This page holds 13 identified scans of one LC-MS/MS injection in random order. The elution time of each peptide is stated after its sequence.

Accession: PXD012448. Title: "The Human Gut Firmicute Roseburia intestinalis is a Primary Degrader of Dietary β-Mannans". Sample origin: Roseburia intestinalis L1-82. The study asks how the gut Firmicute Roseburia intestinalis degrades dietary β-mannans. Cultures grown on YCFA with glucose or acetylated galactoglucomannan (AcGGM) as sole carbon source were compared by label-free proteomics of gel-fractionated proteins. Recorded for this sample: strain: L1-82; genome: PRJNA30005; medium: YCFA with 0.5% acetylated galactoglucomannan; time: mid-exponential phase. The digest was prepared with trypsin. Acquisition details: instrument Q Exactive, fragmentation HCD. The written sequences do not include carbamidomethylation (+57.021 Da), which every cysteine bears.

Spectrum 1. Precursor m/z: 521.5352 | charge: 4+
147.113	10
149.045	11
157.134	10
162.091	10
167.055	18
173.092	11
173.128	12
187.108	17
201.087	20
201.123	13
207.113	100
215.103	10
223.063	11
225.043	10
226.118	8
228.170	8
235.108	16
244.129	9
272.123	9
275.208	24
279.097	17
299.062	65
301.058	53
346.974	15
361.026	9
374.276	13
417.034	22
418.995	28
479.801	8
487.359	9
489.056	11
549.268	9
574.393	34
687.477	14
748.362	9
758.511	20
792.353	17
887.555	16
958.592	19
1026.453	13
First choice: SFDKAAQYDVAEAISLVKK (0.99)
Fragment assignments: y1 (147.113); y2 (275.208); y3 (374.276); y4 (487.359); y5 (574.393); y6 (687.477); y7 (758.511); y8 (887.555); y9 (958.592); y9^2 (479.801); b2 (235.108); b5 (549.268); b7 (748.362); b9 (1026.453); a2 (207.113); AE-CO internal (173.092); IS-CO internal (173.128); DV-CO internal (187.108); AE internal (201.087); IS internal (201.123); DV internal (215.103); VK internal (228.170); DK internal (244.129); AEA internal (272.123); YD internal (279.097)
RT (min): 37.9

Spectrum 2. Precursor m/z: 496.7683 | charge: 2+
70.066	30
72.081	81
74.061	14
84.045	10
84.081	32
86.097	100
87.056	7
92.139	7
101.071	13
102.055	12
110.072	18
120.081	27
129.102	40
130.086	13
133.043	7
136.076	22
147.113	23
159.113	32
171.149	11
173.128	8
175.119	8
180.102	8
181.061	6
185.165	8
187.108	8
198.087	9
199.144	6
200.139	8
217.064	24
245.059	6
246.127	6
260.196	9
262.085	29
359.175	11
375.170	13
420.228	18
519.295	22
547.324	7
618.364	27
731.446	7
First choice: M[+15.9949]NIVVCIK (0.99)
Fragment assignments: y1 (147.113); y2 (260.196); y3 (420.228); y4 (519.295); y5 (618.364); y6 (731.446); b2 (262.085); b3 (375.170); y1-H2O (129.102); y1-NH3 (130.086); b2-CH4SO (198.087); b2-NH3 (245.059); VV-CO internal (171.149); VV internal (199.144); VVC internal (359.175); Imm-V (72.081); Imm-K-NH3 (84.081); Imm-L/I (86.097); Imm-N (87.056); Imm-C(cam) (133.043)
RT (min): 22.9

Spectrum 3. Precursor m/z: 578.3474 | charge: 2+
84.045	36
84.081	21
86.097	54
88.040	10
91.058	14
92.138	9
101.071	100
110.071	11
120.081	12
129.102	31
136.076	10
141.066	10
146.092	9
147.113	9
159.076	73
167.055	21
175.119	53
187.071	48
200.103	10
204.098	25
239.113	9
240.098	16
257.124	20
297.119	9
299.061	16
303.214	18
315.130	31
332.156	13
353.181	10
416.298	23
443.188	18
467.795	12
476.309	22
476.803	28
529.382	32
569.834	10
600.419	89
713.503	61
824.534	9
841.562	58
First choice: DAQQLAIIKR (0.99)
Fragment assignments: y1 (175.119); y2 (303.214); y3 (416.298); y4 (529.382); y5 (600.419); y6 (713.503); y7 (841.562); b2 (187.071); b3 (315.130); b4 (443.188); y7-NH3 (824.534); y8-NH3^2 (476.803); b3-H2O (297.119); a1 (88.040); a2 (159.076); prec-NH3^2 (569.834); AQ internal (200.103); QQ internal (257.124); Imm-Q-NH3 (84.045); Imm-K-NH3 (84.081); Imm-L/I (86.097); Imm-Q (101.071)
RT (min): 19.2

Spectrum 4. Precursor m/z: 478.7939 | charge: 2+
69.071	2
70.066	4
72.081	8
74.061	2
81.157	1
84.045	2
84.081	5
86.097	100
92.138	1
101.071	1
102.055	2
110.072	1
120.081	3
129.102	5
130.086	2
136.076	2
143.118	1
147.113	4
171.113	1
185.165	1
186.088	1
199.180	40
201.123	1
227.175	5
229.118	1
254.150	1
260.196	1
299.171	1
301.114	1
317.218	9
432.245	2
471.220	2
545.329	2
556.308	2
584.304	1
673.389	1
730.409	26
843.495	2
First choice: LIGGALDGLK (0.99)
Fragment assignments: y1 (147.113); y2 (260.196); y3 (317.218); y4 (432.245); y5 (545.329); y7 (673.389); y8 (730.409); y9 (843.495); b2 (227.175); y1-H2O (129.102); y1-NH3 (130.086); a2 (199.180); IG-CO internal (143.118); IG internal (171.113); GGA internal (186.088); LD-CO internal (201.123); LD internal (229.118); IGGA internal (299.171); Imm-K-NH3 (84.081); Imm-L/I (86.097)
RT (min): 29.6

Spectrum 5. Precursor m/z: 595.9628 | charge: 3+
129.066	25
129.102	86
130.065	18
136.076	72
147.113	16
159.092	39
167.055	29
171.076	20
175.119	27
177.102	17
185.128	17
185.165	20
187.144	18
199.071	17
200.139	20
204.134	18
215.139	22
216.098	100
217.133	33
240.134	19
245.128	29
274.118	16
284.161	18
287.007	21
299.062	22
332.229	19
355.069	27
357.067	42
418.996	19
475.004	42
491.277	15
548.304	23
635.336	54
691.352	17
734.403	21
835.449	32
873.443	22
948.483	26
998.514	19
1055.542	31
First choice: TNLTDWGYTVSSEKGK (0.99)
Fragment assignments: y1 (147.113); y2 (204.134); y3 (332.229); y5 (548.304); y6 (635.336); y7 (734.403); y8 (835.449); y9 (998.514); y10 (1055.542); b2 (216.098); y1-H2O (129.102); b2-NH3 (199.071); LT-CO internal (187.144); LT internal (215.139); Imm-Y (136.076); Imm-W (159.092)
RT (min): 25.4

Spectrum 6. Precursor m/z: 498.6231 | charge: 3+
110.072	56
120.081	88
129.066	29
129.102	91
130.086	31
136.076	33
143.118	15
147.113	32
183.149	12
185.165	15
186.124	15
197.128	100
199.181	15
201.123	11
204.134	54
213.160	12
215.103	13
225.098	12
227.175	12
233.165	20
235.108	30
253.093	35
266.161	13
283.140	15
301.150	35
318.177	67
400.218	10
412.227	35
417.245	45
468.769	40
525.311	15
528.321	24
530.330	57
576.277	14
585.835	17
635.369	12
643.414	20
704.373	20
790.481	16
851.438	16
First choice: [-17.0265]-QIVDHKFILVNGK (0.99)
Fragment assignments: y1 (147.113); y2 (204.134); y3 (318.177); y4 (417.245); y5 (530.330); y6 (643.414); y7 (790.481); y9^2 (528.321); y10^2 (585.835); y11^2 (635.369); b5 (576.277); b6 (704.373); b7 (851.438); y1-H2O (129.102); y1-NH3 (130.086); y2-H2O (186.124); y3-NH3 (301.150); y4-NH3 (400.218); a2 (197.128); IV-CO internal (185.165); IL-CO internal (199.181); IV internal (213.160); VD internal (215.103); DH-CO internal (225.098); IL internal (227.175); DH internal (253.093); HK internal (266.161); Imm-H (110.072); Imm-F (120.081)
RT (min): 30.1

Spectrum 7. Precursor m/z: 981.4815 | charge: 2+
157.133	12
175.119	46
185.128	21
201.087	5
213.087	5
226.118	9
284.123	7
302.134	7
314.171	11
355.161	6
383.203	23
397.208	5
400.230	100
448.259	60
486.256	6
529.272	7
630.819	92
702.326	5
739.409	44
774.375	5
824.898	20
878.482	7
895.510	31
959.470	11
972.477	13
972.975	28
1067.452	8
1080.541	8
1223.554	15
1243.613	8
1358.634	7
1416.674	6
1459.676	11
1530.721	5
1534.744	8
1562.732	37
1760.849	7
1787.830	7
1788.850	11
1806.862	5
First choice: IAETATDYSDRPLEPQR (0.99)
Fragment assignments: y1 (175.119); y3 (400.230); y4 (529.272); y6 (739.409); y7 (895.510); y10^2 (630.819); y13^2 (774.375); y14^2 (824.898); b2 (185.128); b3 (314.171); b5 (486.256); b7 (702.326); b10 (1067.452); b11 (1223.554); b14 (1562.732); b16 (1787.830); y3-NH3 (383.203); y7-NH3 (878.482); y9-NH3 (1080.541); y10-NH3 (1243.613); y11-NH3 (1358.634); y12-NH3 (1459.676); y13-NH3 (1530.721); b4-H2O (397.208); b13-NH3 (1416.674); a2 (157.133); a14 (1534.744); prec-H2O^2 (972.477); prec-NH3^2 (972.975); AE internal (201.087); PQ internal (226.118); AET-H2O internal (284.123); AET internal (302.134); EPQ internal (355.161)
RT (min): 18.2

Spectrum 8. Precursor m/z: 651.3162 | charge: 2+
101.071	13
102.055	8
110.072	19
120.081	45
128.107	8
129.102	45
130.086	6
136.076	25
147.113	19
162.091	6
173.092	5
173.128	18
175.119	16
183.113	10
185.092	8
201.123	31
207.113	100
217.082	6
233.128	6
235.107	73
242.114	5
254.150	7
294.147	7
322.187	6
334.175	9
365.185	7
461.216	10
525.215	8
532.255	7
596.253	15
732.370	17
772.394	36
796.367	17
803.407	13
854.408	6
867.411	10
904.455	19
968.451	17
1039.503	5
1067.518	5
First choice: SFVTASLACAM[+15.9949]K (0.99)
Fragment assignments: y1 (147.113); y2 (294.147); y3 (365.185); y4 (525.215); y5 (596.253); y7 (796.367); y8 (867.411); y9 (968.451); y10 (1067.518); b2 (235.107); b3 (334.175); y1-H2O (129.102); y1-NH3 (130.086); y4-CH4SO (461.216); y5-CH4SO (532.255); y7-CH4SO (732.370); y8-CH4SO (803.407); y9-CH4SO (904.455); a2 (207.113); TA internal (173.092); VT-CO internal (173.128); VT-H2O internal (183.113); VT internal (201.123); Imm-F (120.081)
RT (min): 26.3

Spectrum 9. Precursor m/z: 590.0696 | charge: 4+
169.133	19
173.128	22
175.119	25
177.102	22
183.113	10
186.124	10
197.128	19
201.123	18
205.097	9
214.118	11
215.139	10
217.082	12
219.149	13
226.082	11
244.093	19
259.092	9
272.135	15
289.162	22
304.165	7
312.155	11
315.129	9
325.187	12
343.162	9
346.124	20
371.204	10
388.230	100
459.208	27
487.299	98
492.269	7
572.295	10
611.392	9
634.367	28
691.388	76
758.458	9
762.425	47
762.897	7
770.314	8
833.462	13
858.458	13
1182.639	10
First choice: ISEEIGKTPVQVNEAAGFVVNR (0.99)
Fragment assignments: y1 (175.119); y2 (289.162); y3 (388.230); y4 (487.299); y5 (634.367); y6 (691.388); y7 (762.425); y8 (833.462); b2 (201.123); b4 (459.208); b5 (572.295); b8 (858.458); b11 (1182.639); b14^2 (762.897); y2-NH3 (272.135); y3-NH3 (371.204); b2-H2O (183.113); b3-H2O (312.155); a2 (173.128); PV-CO internal (169.133); GF-CO internal (177.102); GK internal (186.124); PV internal (197.128); GF internal (205.097); VN internal (214.118); SE internal (217.082); NE-H2O internal (226.082); NE internal (244.093); EE internal (259.092); GFV internal (304.165); NEA internal (315.129); PVQ internal (325.187); VNE internal (343.162); SEE internal (346.124)
RT (min): 33.8

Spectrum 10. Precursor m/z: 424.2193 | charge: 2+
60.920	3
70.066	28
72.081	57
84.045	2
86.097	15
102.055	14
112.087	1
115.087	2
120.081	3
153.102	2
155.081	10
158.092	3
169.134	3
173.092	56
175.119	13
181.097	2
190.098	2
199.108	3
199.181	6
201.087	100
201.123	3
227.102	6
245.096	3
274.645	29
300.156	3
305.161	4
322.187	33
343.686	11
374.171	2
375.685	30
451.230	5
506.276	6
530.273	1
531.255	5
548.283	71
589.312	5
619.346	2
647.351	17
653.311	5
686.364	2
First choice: AEVPEFR (0.99)
Fragment assignments: y1 (175.119); y2 (322.187); y3 (451.230); y4 (548.283); y4^2 (274.645); y5 (647.351); b2 (201.087); b3 (300.156); y1-NH3 (158.092); y2-NH3 (305.161); y4-H2O (530.273); y4-NH3 (531.255); a2 (173.092); PE-CO internal (199.108); PE internal (227.102); PEF internal (374.171); Imm-P (70.066); Imm-V (72.081); Imm-E-H2O (84.045); Imm-E (102.055); Imm-R-NH3 (112.087); Imm-F (120.081)
RT (min): 19.4

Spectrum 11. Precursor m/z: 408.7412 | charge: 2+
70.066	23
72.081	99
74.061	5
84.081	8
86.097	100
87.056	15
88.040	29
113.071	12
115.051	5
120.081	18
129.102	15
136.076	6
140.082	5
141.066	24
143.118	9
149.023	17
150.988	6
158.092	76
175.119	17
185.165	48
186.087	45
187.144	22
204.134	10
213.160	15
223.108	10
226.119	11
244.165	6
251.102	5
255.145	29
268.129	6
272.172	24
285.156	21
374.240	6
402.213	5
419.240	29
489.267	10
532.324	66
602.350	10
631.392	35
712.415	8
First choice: NAVLFPR (0.99)
Fragment assignments: y1 (175.119); y2 (272.172); y3 (419.240); y4 (532.324); y5 (631.392); b2 (186.087); b3 (285.156); y2-NH3 (255.145); y3-NH3 (402.213); b3-NH3 (268.129); a1 (87.056); a2 (158.092); VL-CO internal (185.165); VL internal (213.160); Imm-P (70.066); Imm-V (72.081); Imm-L/I (86.097); Imm-F (120.081)
RT (min): 23.0

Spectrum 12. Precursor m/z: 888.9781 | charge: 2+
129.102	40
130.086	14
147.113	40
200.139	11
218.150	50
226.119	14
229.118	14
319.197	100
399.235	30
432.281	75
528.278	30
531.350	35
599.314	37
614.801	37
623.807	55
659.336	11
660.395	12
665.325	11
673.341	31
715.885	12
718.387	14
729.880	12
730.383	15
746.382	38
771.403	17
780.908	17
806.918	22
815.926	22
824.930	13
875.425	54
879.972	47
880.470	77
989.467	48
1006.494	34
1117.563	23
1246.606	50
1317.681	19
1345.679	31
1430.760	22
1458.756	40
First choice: RLEEAFENKEVLTAK (0.99)
Fragment assignments: y1 (147.113); y2 (218.150); y3 (319.197); y4 (432.281); y5 (531.350); y6 (660.395); b3 (399.235); b4 (528.278); b5 (599.314); b6 (746.382); b7 (875.425); b8 (989.467); b9 (1117.563); b10 (1246.606); b10^2 (623.807); b11 (1345.679); b11^2 (673.341); b12 (1458.756); b12^2 (729.880); b14^2 (815.926); y1-H2O (129.102); y1-NH3 (130.086); y2-H2O (200.139); b10-H2O^2 (614.801); b13-H2O^2 (771.403); b14-H2O^2 (806.918); a6 (718.387); a11 (1317.681); a12 (1430.760); prec-H2O^2 (879.972); prec-NH3^2 (880.470); EV internal (229.118); b12^2 M+1 (730.383)
RT (min): 19.0

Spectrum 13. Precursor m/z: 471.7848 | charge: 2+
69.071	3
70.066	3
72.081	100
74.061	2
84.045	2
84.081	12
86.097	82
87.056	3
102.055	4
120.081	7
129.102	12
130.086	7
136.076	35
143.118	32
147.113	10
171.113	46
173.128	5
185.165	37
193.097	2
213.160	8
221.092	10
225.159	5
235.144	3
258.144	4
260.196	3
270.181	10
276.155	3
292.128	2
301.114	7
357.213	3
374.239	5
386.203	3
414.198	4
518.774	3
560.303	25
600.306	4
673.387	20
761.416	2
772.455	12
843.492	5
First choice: VAVIGENLK (0.99)
Fragment assignments: y1 (147.113); y2 (260.196); y3 (374.239); y5 (560.303); y6 (673.387); y7 (772.455); y8 (843.492); b2 (171.113); b3 (270.181); y1-H2O (129.102); y1-NH3 (130.086); y3-NH3 (357.213); a2 (143.118); VI-CO internal (185.165); VI internal (213.160); GEN internal (301.114); IGEN internal (414.198); Imm-V (72.081); Imm-E-H2O (84.045); Imm-K-NH3 (84.081); Imm-L/I (86.097); Imm-N (87.056); Imm-E (102.055)
RT (min): 20.9